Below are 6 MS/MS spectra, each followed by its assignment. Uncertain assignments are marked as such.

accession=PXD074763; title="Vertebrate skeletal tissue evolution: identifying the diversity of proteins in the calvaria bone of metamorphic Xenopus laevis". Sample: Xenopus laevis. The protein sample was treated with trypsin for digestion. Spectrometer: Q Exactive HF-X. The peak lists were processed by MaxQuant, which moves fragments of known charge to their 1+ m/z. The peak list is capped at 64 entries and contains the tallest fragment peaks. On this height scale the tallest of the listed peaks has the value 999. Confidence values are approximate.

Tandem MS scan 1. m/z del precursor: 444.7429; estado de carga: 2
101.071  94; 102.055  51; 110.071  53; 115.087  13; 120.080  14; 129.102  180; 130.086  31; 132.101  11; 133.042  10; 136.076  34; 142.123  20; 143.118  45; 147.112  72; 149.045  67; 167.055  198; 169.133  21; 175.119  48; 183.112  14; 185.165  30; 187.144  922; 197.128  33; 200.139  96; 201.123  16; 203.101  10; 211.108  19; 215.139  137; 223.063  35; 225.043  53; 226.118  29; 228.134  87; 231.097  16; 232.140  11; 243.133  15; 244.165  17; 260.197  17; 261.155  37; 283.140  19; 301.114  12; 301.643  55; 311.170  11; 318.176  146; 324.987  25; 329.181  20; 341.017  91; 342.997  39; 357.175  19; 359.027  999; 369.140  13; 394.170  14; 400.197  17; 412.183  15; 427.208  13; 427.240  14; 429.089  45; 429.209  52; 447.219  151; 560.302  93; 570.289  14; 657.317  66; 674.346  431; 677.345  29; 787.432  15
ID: TLNIEGNK
Estimated confidence: very high, 98%
PTMs: none
Measured neutral mass: 887.471 Da
Peak labels:
101.071  94 "unknown"; 102.055  51 "E immonium"; 110.071  53 "unknown"; 115.087  13 "unknown"; 120.080  14 "unknown"; 129.102  180 "y1-H2O"; 130.086  31 "y1-NH3"; 132.101  11 "unknown"; 133.042  10 "unknown"; 136.076  34 "unknown"; 142.123  20 "unknown"; 143.118  45 "unknown"; 147.112  72 "y1"; 149.045  67 "unknown"; 167.055  198 "unknown"; 169.133  21 "unknown"; 175.119  48 "unknown"; 183.112  14 "unknown"; 185.165  30 "unknown"; 187.144  922 "a2"; 197.128  33 "b2-H2O"; 200.139  96 "internal LN-CO"; 201.123  16 "unknown"; 203.101  10 "unknown"; 211.108  19 "unknown"; 215.139  137 "b2"; 223.063  35 "unknown"; 225.043  53 "unknown"; 226.118  29 "unknown"; 228.134  87 "internal LN"; 231.097  16 "unknown"; 232.140  11 "unknown"; 243.133  15 "internal IE"; 244.165  17 "unknown"; 260.197  17 "unknown"; 261.155  37 "y2"; 283.140  19 "unknown"; 301.114  12 "internal EGN"; 301.643  55 "unknown"; 311.170  11 "b3-H2O"; 318.176  146 "y3"; 324.987  25 "unknown"; 329.181  20 "b3"; 341.017  91 "unknown"; 342.997  39 "unknown"; 357.175  19 "internal NIE"; 359.027  999 "unknown"; 369.140  13 "unknown"; 394.170  14 "unknown"; 400.197  17 "unknown"; 412.183  15 "unknown"; 427.208  13 "unknown"; 427.240  14 "unknown"; 429.089  45 "unknown"; 429.209  52 "y4-H2O"; 447.219  151 "y4"; 560.302  93 "y5"; 570.289  14 "unknown"; 657.317  66 "y6-NH3"; 674.346  431 "y6"; 677.345  29 "unknown"; 787.432  15 "y7"

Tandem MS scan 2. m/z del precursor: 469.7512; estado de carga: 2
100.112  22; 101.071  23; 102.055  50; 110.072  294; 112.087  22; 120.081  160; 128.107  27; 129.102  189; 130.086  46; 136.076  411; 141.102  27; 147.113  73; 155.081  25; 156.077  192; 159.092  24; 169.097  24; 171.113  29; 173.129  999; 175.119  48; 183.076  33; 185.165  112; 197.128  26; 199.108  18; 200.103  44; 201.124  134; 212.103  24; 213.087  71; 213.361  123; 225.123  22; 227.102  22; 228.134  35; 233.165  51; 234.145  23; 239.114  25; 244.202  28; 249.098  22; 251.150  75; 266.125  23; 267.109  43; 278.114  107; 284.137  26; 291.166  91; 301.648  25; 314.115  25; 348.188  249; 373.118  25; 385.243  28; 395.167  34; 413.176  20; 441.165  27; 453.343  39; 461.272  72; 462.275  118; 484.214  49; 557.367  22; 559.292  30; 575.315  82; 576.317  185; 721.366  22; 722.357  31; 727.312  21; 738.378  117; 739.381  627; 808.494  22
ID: SLYNLGGSK
Estimated confidence: very high, 98%
PTMs: none
Measured neutral mass: 937.488 Da
Peak labels:
100.112  22 "unknown"; 101.071  23 "unknown"; 102.055  50 "unknown"; 110.072  294 "unknown"; 112.087  22 "unknown"; 120.081  160 "unknown"; 128.107  27 "unknown"; 129.102  189 "y1-H2O"; 130.086  46 "y1-NH3"; 136.076  411 "Y immonium"; 141.102  27 "unknown"; 147.113  73 "y1"; 155.081  25 "unknown"; 156.077  192 "unknown"; 159.092  24 "unknown"; 169.097  24 "unknown"; 171.113  29 "internal LG"; 173.129  999 "a2"; 175.119  48 "unknown"; 183.076  33 "unknown"; 185.165  112 "unknown"; 197.128  26 "unknown"; 199.108  18 "unknown"; 200.103  44 "unknown"; 201.124  134 "b2"; 212.103  24 "unknown"; 213.087  71 "unknown"; 213.361  123 "unknown"; 225.123  22 "unknown"; 227.102  22 "unknown"; 228.134  35 "internal NL"; 233.165  51 "unknown"; 234.145  23 "y2"; 239.114  25 "unknown"; 244.202  28 "unknown"; 249.098  22 "unknown"; 251.150  75 "unknown"; 266.125  23 "unknown"; 267.109  43 "unknown"; 278.114  107 "internal YN"; 284.137  26 "unknown"; 291.166  91 "y3"; 301.648  25 "unknown"; 314.115  25 "unknown"; 348.188  249 "y4"; 373.118  25 "unknown"; 385.243  28 "unknown"; 395.167  34 "unknown"; 413.176  20 "unknown"; 441.165  27 "unknown"; 453.343  39 "unknown"; 461.272  72 "y5"; 462.275  118 "unknown"; 484.214  49 "unknown"; 557.367  22 "unknown"; 559.292  30 "unknown"; 575.315  82 "y6"; 576.317  185 "unknown"; 721.366  22 "unknown"; 722.357  31 "unknown"; 727.312  21 "unknown"; 738.378  117 "y7"; 739.381  627 "unknown"; 808.494  22 "unknown"

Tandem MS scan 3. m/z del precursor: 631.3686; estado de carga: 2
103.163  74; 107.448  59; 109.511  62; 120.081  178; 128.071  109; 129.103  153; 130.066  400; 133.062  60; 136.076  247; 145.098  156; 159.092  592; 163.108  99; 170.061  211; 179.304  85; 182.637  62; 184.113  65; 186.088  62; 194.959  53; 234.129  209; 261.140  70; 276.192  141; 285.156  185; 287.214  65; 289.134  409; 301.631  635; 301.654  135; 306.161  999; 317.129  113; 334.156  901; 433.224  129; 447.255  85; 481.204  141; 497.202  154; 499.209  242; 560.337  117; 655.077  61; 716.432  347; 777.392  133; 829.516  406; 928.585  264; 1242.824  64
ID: FWVVVQDLKK
Estimated confidence: very low, 25%
Measured neutral mass: 1260.723 Da
Peak labels:
103.163  74 "unknown"; 107.448  59 "unknown"; 109.511  62 "unknown"; 120.081  178 "F immonium"; 128.071  109 "unknown"; 129.103  153 "y1-H2O"; 130.066  400 "unknown"; 133.062  60 "unknown"; 136.076  247 "unknown"; 145.098  156 "unknown"; 159.092  592 "W immonium"; 163.108  99 "unknown"; 170.061  211 "unknown"; 179.304  85 "unknown"; 182.637  62 "unknown"; 184.113  65 "unknown"; 186.088  62 "unknown"; 194.959  53 "unknown"; 234.129  209 "unknown"; 261.140  70 "unknown"; 276.192  141 "unknown"; 285.156  185 "unknown"; 287.214  65 "unknown"; 289.134  409 "unknown"; 301.631  635 "unknown"; 301.654  135 "unknown"; 306.161  999 "a2"; 317.129  113 "unknown"; 334.156  901 "b2"; 433.224  129 "b3"; 447.255  85 "unknown"; 481.204  141 "unknown"; 497.202  154 "unknown"; 499.209  242 "unknown"; 560.337  117 "unknown"; 655.077  61 "unknown"; 716.432  347 "unknown"; 777.392  133 "unknown"; 829.516  406 "y7"; 928.585  264 "y8"; 1242.824  64 "unknown"

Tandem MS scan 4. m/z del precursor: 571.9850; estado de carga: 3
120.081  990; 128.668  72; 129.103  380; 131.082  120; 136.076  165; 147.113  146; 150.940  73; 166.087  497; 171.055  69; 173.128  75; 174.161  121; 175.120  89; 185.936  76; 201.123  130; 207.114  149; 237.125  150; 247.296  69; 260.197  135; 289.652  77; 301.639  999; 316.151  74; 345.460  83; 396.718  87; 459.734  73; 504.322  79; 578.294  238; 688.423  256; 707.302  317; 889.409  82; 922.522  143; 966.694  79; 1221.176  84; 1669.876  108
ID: KFSQSITSFSIDLLK
Estimated confidence: high, 90%
PTMs: none
Measured neutral mass: 1712.933 Da
Peak labels:
120.081  990 "F immonium"; 128.668  72 "unknown"; 129.103  380 "y1-H2O"; 131.082  120 "unknown"; 136.076  165 "unknown"; 147.113  146 "y1"; 150.940  73 "unknown"; 166.087  497 "unknown"; 171.055  69 "unknown"; 173.128  75 "unknown"; 174.161  121 "unknown"; 175.120  89 "unknown"; 185.936  76 "unknown"; 201.123  130 "unknown"; 207.114  149 "unknown"; 237.125  150 "unknown"; 247.296  69 "unknown"; 260.197  135 "y2"; 289.652  77 "b5^2"; 301.639  999 "unknown"; 316.151  74 "internal SID"; 345.460  83 "unknown"; 396.718  87 "b7^2"; 459.734  73 "unknown"; 504.322  79 "unknown"; 578.294  238 "b5"; 688.423  256 "y6"; 707.302  317 "unknown"; 889.409  82 "unknown"; 922.522  143 "y8"; 966.694  79 "unknown"; 1221.176  84 "unknown"; 1669.876  108 "unknown"

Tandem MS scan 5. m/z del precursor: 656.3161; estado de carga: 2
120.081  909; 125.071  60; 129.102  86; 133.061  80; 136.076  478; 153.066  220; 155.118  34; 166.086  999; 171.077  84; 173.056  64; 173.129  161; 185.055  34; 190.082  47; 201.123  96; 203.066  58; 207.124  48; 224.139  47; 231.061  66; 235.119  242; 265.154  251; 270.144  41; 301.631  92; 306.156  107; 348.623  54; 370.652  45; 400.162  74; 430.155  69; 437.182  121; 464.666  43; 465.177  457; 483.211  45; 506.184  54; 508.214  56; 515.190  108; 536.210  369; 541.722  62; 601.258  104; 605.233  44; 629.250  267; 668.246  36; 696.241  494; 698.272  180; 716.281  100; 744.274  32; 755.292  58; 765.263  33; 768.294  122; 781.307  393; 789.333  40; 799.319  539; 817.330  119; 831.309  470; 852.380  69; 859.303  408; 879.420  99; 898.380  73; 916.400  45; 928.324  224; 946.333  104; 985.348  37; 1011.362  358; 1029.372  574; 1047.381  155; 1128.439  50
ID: unidentified
Measured neutral mass: 1310.618 Da

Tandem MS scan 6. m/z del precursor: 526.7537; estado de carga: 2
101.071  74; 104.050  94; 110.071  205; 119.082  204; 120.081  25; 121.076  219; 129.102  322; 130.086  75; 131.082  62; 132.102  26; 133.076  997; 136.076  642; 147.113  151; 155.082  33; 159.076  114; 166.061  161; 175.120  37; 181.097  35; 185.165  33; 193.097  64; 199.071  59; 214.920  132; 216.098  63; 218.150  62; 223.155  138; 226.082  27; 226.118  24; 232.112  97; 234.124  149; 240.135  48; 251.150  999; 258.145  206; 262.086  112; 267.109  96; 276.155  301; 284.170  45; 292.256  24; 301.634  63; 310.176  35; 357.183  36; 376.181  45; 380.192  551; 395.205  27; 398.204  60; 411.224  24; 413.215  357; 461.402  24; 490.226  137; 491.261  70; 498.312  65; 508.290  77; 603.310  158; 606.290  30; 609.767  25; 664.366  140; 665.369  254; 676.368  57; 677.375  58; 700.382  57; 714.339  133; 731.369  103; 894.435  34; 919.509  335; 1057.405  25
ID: TGYQLNNDK
Estimated confidence: high, 95%
PTMs: none
Measured neutral mass: 1051.493 Da
Peak labels:
101.071  74 "Q immonium"; 104.050  94 "unknown"; 110.071  205 "unknown"; 119.082  204 "unknown"; 120.081  25 "unknown"; 121.076  219 "unknown"; 129.102  322 "y1-H2O"; 130.086  75 "y1-NH3"; 131.082  62 "a2"; 132.102  26 "unknown"; 133.076  997 "unknown"; 136.076  642 "Y immonium"; 147.113  151 "y1"; 155.082  33 "unknown"; 159.076  114 "b2"; 166.061  161 "unknown"; 175.120  37 "unknown"; 181.097  35 "unknown"; 185.165  33 "unknown"; 193.097  64 "unknown"; 199.071  59 "unknown"; 214.920  132 "unknown"; 216.098  63 "unknown"; 218.150  62 "unknown"; 223.155  138 "unknown"; 226.082  27 "unknown"; 226.118  24 "unknown"; 232.112  97 "unknown"; 234.124  149 "unknown"; 240.135  48 "unknown"; 251.150  999 "unknown"; 258.145  206 "unknown"; 262.086  112 "unknown"; 267.109  96 "unknown"; 276.155  301 "unknown"; 284.170  45 "unknown"; 292.256  24 "unknown"; 301.634  63 "unknown"; 310.176  35 "unknown"; 357.183  36 "y6-H2O^2"; 376.181  45 "y3"; 380.192  551 "unknown"; 395.205  27 "unknown"; 398.204  60 "unknown"; 411.224  24 "unknown"; 413.215  357 "unknown"; 461.402  24 "unknown"; 490.226  137 "y4"; 491.261  70 "unknown"; 498.312  65 "unknown"; 508.290  77 "unknown"; 603.310  158 "y5"; 606.290  30 "unknown"; 609.767  25 "unknown"; 664.366  140 "unknown"; 665.369  254 "unknown"; 676.368  57 "unknown"; 677.375  58 "unknown"; 700.382  57 "unknown"; 714.339  133 "y6-NH3"; 731.369  103 "y6"; 894.435  34 "y7"; 919.509  335 "unknown"; 1057.405  25 "unknown"